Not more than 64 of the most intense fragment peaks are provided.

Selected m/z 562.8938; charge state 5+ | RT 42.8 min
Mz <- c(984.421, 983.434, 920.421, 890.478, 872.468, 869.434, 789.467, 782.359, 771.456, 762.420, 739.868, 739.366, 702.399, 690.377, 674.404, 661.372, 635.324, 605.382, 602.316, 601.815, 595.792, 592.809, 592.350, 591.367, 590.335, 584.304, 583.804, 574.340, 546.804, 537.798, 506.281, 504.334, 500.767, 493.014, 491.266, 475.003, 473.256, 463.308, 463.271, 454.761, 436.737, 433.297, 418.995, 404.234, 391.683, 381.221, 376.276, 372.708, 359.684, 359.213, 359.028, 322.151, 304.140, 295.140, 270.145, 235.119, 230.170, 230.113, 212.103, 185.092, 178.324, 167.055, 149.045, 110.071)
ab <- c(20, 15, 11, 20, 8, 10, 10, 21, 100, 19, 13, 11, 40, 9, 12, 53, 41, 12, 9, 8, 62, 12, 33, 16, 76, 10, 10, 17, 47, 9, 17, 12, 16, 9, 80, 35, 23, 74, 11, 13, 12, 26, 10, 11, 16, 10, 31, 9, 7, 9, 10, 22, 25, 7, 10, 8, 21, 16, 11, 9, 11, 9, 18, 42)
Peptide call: (+229.16)-SSSVATQQTTLSSIPSHPS(+79.97)TAGK(+229.16)
Assignment confidence: 98%
PTMs: a TMT 6/10/11-plex tag on the N-terminus, phosphorylation on S19 and a TMT 6/10/11-plex tag on K23 | Chemical formula: C110[13C]8H199N30[15N]2O44P | Explained intensity: 59% | Backbone bonds with an ion: 13 of 22 | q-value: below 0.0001 | Stretches of unproven order: S1-S2, Q8-L11, S12-I14, P15-H17, P18-S19
Peaks accounted for: y6-H3PO4 771.456 | b3 491.266 | b4 590.335 | y9++ 595.792 | b5 661.372 | y9-H3PO4++ 546.804 | H immonium 110.071 | y1 376.276 | y2 433.297 | int(PSH-H2O) 304.140 | b3-H2O 473.256 | int(PSH) 322.151 | cleaved tag 230.170 | b7 890.478 | b6 762.420 | int(TQ) 230.113 | y12++ iso1 739.868 | y7-H3PO4++ 454.761 | y4 605.382 | y3 504.334 | y5-H3PO4 674.404 | y12++ 739.366 | int(TQ-H2O) 212.103 | b2 404.234 | a3 463.271 | y6 869.434 | y12-H3PO4++ 690.377 | int(PS) 185.092 | b7-H2O 872.468 | int(HP) 235.119
Probable second peptide in the scan: (+229.16)-EFEM(+15.99)SNLQSK(+229.16) (3+, m/z 562.96): y2 463.308 | b2 506.281 | y3 591.367 | b3 635.324 | b4 782.359 | b6 983.434

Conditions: The sample analysed here came from Mus musculus. The sample: strain: C57BL/6J; material: quadriceps muscle; extract: TiO2 phosphopeptide enrichment (acetyl-lysine flow-through); sex: male; mixed groups: young, aged, aged + Corylin, pooled reference. Proteolysis was carried out with trypsin. Data acquired on Orbitrap Fusion Lumos.